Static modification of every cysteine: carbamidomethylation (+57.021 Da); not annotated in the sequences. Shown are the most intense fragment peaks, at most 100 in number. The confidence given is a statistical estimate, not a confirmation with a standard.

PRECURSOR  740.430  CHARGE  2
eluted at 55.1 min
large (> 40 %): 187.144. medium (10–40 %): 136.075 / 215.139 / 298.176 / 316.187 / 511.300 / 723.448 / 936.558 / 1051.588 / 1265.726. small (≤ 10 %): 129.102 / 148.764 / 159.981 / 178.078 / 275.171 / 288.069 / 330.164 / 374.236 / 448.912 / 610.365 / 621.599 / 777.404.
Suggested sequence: TITLDGGVLVHVQK
Confidence: 0.99
Chemical formula: C66H114N18O20
Calculated mass: 1478.8457 Da
Intensity explained: 85%
Cleavages seen: 9 of 13
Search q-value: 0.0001
Species: Homo sapiens
Neutral mass: 1478.845 Da
Interpreted peaks: 129.102: y1-H2O, 187.144: a2, 215.139: b2, 275.171: y2, 298.176: b3-H2O, 316.187: b3, 330.164: int. TLD, 374.236: y3, 511.300: y4, 610.365: y5, 723.448: y6, 936.558: y9, 1051.588: y10, 1265.726: y12

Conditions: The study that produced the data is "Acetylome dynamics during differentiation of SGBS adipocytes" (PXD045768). The origin of the sample is Homo sapiens. Sample details: strain: SGBS; material: differentiating adipocytes (cells); treatment: adipogenic differentiation; extract: acetyl-lysine immunoaffinity enriched peptides. Cleavage enzyme: trypsin. Spectra from Q Exactive HF.